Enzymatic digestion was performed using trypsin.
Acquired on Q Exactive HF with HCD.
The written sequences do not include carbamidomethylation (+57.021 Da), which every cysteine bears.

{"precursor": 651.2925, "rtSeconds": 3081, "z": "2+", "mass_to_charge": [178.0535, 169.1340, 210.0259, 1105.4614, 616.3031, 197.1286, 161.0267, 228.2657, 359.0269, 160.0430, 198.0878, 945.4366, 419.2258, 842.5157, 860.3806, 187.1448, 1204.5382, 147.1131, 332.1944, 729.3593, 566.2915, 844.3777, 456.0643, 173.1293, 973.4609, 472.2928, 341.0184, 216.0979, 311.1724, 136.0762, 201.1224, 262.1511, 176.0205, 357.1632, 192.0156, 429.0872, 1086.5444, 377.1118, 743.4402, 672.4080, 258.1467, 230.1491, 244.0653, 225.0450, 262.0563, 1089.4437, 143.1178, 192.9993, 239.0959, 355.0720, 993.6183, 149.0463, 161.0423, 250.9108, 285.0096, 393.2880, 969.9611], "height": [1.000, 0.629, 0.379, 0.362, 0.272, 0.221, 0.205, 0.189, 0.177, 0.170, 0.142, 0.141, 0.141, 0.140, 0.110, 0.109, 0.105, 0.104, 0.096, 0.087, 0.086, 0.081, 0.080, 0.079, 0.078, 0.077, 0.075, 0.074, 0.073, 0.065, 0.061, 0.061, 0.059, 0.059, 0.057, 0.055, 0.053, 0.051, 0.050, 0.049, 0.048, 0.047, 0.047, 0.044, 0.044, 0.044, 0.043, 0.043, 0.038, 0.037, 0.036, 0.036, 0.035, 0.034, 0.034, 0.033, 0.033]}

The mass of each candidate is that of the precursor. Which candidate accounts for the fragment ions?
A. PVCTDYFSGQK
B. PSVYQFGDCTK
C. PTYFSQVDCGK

It is A, PVCTDYFSGQK.

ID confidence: probable
Annotation:
- imm(Y), 136.0762
- y1, 147.1131
- a2, 169.1340
- b2, 197.1286
- y2-NH3, 258.1467
- y3, 332.1944
- b3, 357.1632
- internal-CTD, 377.1118
- y4, 419.2258
- y5, 566.2915
- y6, 729.3593
- y7, 844.3777
- y8, 945.4366
- y9, 1105.4614
- y10, 1204.5382